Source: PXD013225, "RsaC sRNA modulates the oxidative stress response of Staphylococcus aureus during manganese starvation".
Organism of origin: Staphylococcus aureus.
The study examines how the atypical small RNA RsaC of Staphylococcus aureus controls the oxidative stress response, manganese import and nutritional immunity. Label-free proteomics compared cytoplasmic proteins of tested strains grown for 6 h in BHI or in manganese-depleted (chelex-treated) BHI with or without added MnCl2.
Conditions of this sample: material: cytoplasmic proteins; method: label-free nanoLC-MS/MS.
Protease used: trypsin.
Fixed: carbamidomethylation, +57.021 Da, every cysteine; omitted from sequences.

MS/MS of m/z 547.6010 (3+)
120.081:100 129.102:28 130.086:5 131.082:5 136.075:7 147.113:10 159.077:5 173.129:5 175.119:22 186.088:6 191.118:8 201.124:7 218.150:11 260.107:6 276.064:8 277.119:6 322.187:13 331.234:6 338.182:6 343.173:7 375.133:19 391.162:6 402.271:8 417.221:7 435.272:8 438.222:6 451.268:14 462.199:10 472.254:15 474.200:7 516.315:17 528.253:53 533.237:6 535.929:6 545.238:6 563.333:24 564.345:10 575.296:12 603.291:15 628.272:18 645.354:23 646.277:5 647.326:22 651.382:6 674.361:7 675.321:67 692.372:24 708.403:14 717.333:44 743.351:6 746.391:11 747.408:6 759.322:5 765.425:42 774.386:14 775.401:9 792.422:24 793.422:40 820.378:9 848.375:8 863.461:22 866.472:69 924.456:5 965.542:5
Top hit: RVESMNMTEQIFR
Conf.: very strong
Elemental formula: C68H113N21O22S2; Precursor mass error: +0.1 ppm; Protein match: Transcription termination/antitermination protein NusG (nusG, P0A095); Location: 30-42; Organism: Staphylococcus aureus; Measured neutral mass: 1639.781 Da
Matched peaks:
120.081 100 b(2)-NH3 2+
129.102 28 ?
130.086 5 ?
131.082 5 ?
136.075 7 ?
147.113 10 ?
159.077 5 ?
173.129 5 ?
175.119 22 y(1)
186.088 6 ?
191.118 8 ?
201.124 7 ?
218.150 11 ?
260.107 6 ?
276.064 8 ?
277.119 6 ?
322.187 13 y(2)
331.234 6 ?
338.182 6 ?
343.173 7 ?
375.133 19 ?
391.162 6 ?
402.271 8 ?
417.221 7 ?
435.272 8 y(3)
438.222 6 ?
451.268 14 ?
462.199 10 ?
472.254 15 b(4)
474.200 7 ?
516.315 17 ?
528.253 53 ?
533.237 6 ?
535.929 6 ?
545.238 6 ?
563.333 24 y(4)
564.345 10 ?
575.296 12 a(5)
603.291 15 b(5)
628.272 18 ?
645.354 23 ?
646.277 5 ?
647.326 22 ?
651.382 6 ?
674.361 7 y(5)-H2O
675.321 67 ?
692.372 24 y(5)
708.403 14 ?
717.333 44 b(6)
743.351 6 ?
746.391 11 ?
747.408 6 ?
759.322 5 ?
765.425 42 ?
774.386 14 ?
775.401 9 ?
792.422 24 ?
793.422 40 y(6)
820.378 9 a(7)
848.375 8 b(7)
863.461 22 ?
866.472 69 ?
924.456 5 y(7)
965.542 5 ?
Probable co-eluting peptide: VCDVATMAFENAIAK/3 at m/z 547.27, with 147.113 -> y(1), 218.150 -> y(2), 260.107 -> b(2), 331.234 -> y(3), 375.133 -> b(3), 402.271 -> y(4), 474.200 -> b(4), 516.315 -> y(5), 545.238 -> b(5), 645.354 -> y(6), 792.422 -> y(7), 863.461 -> y(8)